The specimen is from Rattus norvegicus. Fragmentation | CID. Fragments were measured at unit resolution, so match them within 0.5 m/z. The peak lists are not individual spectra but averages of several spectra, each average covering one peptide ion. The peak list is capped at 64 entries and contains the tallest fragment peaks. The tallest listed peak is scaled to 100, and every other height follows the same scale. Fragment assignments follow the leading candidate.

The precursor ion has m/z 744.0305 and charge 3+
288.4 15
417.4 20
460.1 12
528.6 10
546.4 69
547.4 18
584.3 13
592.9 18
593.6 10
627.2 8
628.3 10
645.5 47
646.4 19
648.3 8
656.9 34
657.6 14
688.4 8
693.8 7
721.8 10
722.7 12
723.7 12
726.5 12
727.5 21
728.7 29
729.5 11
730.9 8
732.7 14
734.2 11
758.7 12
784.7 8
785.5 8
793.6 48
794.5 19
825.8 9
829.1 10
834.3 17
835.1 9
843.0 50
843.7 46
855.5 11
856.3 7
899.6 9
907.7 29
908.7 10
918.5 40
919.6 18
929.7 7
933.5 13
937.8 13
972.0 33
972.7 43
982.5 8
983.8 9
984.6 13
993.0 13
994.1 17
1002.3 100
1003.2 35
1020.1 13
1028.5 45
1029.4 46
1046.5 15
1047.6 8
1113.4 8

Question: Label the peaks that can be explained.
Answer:
- 288.4: y2 +LR
- 417.4: y3 +E
- 546.4: y4 +E
- 645.5: y5 +V
- 918.5: y7 +C(+57.02)L
- 1046.5: y8 +Q
- 688.4: y11²⁺ +EEA
- 937.8: y15²⁺
- 1002.3: y16²⁺ +E
- 727.5: b6
- 855.5: b7 +Q
- 984.6: b8 +E
- 592.9: b10²⁺ +EA
- 656.9: b11²⁺ +Q
- 793.6: b13²⁺ +C(+57.02)L
- 843.0: b14²⁺ +V
- 907.7: b15²⁺ +E
- 972.0: b16²⁺ +E
- 1028.5: b17²⁺ +L
- 784.7: b13-H2O²⁺
- 547.4: y4 13C
- 646.4: y5 13C
- 919.6: y7 13C
- 1047.6: y8 13C

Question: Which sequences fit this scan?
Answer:
1) NIEDRVQEEAQC(+57.02)LVEELR - near certain

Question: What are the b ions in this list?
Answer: b6, b7, b8, b10, b11, b13, b14, b15, b16 and b17.

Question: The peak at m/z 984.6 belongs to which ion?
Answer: That's b8 at m/z 984.6, in other words the first 8 residues (NIEDRVQE), charge 1+.

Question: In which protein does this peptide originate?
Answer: Cytochrome P450 2C7 (Cyp2c7, P05179), residues 140 to 157.